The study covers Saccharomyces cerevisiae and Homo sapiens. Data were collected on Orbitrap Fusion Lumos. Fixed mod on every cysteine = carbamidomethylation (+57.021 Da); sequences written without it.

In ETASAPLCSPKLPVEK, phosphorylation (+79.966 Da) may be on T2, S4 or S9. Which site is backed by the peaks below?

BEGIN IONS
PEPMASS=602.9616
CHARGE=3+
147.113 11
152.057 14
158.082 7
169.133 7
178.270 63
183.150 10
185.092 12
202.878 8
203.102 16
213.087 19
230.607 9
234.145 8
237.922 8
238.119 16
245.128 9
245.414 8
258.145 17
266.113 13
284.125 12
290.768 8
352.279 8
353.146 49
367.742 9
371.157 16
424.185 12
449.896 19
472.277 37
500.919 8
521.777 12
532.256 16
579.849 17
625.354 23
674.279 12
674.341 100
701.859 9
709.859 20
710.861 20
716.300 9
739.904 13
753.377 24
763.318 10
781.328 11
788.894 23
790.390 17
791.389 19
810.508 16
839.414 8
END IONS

Result: site S9, ETASAPLCS(+79.97)PKLPVEK. For y11(2+) at 674.341 and y12(2+) at 709.859, S9 gives a match and placement on S4 gives none. When tested against y11(2+) at 674.341, y13(2+) at 753.377 and y14(2+) at 788.894, the placement at S9 holds and the placement at T2 does not.

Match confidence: 99%
Peak identities: 147.113: y1, 203.102: a2, 213.087: b2-H2O, 258.145: y2-H2O, 284.125: b3-H2O, 371.157: b4-H2O, 472.277: y4, 625.354: y11-H3PO4(2+), 674.341: y11(2+), 709.859: y12(2+), 739.904: y14-H3PO4(2+), 753.377: y13(2+), 763.318: int(PLCS(+79.97)PK), 788.894: y14(2+), 810.508: y7, 839.414: y15(2+)